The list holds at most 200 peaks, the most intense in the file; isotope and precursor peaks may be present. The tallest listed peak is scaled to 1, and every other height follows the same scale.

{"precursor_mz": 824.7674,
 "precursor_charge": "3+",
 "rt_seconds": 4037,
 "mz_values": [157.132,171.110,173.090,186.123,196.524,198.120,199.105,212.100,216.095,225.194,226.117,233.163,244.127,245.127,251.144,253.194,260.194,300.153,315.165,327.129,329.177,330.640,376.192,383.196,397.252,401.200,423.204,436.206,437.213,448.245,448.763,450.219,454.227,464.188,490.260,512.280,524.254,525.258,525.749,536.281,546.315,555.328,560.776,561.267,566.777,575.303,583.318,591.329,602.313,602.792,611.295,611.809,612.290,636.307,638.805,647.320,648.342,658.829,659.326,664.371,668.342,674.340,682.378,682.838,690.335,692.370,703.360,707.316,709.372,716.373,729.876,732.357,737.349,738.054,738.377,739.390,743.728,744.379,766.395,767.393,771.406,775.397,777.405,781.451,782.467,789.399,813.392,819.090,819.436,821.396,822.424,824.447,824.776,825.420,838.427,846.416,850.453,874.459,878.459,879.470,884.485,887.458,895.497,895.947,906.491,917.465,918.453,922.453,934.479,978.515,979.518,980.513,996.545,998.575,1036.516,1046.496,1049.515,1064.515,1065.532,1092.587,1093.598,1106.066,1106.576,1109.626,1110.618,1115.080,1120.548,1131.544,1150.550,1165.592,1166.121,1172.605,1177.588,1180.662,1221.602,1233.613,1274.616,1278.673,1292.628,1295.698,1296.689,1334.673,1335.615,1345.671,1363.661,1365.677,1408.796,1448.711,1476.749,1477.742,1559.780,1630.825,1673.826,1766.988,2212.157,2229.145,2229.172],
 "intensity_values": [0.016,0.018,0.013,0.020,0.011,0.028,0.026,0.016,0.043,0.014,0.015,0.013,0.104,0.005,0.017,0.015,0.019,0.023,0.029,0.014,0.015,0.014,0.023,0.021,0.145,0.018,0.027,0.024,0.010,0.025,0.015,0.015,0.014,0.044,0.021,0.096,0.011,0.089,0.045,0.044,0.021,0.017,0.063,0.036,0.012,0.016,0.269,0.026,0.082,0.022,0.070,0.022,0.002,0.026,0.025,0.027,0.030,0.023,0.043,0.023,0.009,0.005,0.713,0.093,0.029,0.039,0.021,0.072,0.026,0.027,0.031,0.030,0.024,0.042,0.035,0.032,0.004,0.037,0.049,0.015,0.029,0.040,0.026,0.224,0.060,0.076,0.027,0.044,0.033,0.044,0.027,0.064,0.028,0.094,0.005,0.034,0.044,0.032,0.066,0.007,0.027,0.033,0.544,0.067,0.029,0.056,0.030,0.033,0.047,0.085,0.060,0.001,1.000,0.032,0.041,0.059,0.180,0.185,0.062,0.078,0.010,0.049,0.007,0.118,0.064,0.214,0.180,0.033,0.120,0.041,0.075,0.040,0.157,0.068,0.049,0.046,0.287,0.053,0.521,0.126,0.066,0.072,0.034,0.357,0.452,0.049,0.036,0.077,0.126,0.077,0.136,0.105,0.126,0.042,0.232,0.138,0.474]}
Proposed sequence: AATPNDHPLFIDALTNVVADHLK 0.99
PTMs: none
Calculated monoisotopic mass: 2471.2809 Da
Precursor mass error: -0.2 ppm
Bonds covered: 16 of 22
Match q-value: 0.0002
Source protein: Ferrochelatase, mitochondrial (FeCh, Q9V9S8)
Precursor neutral mass: 2471.280 Da
Peaks accounted for: 996.545 (y(9)), 682.378 (y(6)), 895.497 (y(8)), 1292.628 (b(12)), 2229.172 (y(20)), 1363.661 (b(13)), 1345.671 (b(13)-H2O), 1274.616 (b(12)-H2O), 583.318 (y(5)), 2212.157 (y(20)-NH3), 781.451 (y(7)), 1115.080 (y(20)^2), 1064.515 (b(10)), 1177.588 (b(11)), 397.252 (y(3)), 1559.780 (b(15)-H2O), 1295.698 (y(12)), 1476.749 (b(14)), 1673.826 (b(16)-H2O), 1109.626 (y(10)), 244.127 (b(3)), 512.280 (y(4)), 978.515 (y(9)-H2O), 1092.587 (y(10)-NH3), 1477.742 (b(14) M+1), 789.399 (b(15)^2), 707.316 (b(7)), 1180.662 (y(11)), 895.947 (b(17)^2), 878.459 (y(8)-NH3), 979.518 (y(9)-H2O M+1), 1046.496 (b(10)-H2O), 917.465 (b(9)), 1278.673 (y(12)-NH3), 1106.066 (y(20)-H2O^2), 464.188 (int(PNDH)), 819.090 (parent-NH3^3), 216.095 (int(TN)), 1036.516 (a(10)), 1165.592 (y(21)^2), 1408.796 (y(13)), 846.416 (b(16)^2), 887.458 (b(17)-NH3^2), 729.876 (b(14)-H2O^2), 648.342 (y(12)^2), 315.165 (int(TNV)), 777.405 (y(21)^3), 199.105 (int(TP)), 448.245 (y(8)^2), 664.371 (y(6)-H2O), 300.153 (int(IDA)), 490.260 (y(9)-NH3^2), 546.315 (y(10)-H2O^2), 260.194 (y(2)), 401.200 (int(DALT)), 212.100 (int(PN)), 226.117 (b(3)-H2O), 450.219 (b(9)-H2O^2), 327.129 (int(PND)), 173.090 (int(AT)), 524.254 (b(10)-NH3^2), 1093.598 (y(10)-NH3 M+1), 437.213 (int(ADHL)), 1106.576 (y(20)-H2O^2 M+1), 879.470 (y(8)-NH3 M+1), 743.728 (y(20)^3), 980.513 (y(9)-H2O M+2)

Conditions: Sample: Drosophila melanogaster. S2 nuclear extract immunoprecipitated with antibody-coupled protein A Sepharose, SDS elution, TCA precipitation, SDC reduction/alkylation, trypsin digestion, SDB-RPS StageTip cleanup; nanoLC C18 reverse phase, Orbitrap Fusion Lumos, DDA with HCD. The sample: strain: S2 cells; material: nuclear extract; extract: immunoprecipitation eluate. Peptides were produced with trypsin as the protease. The instrument used was Orbitrap Fusion Lumos.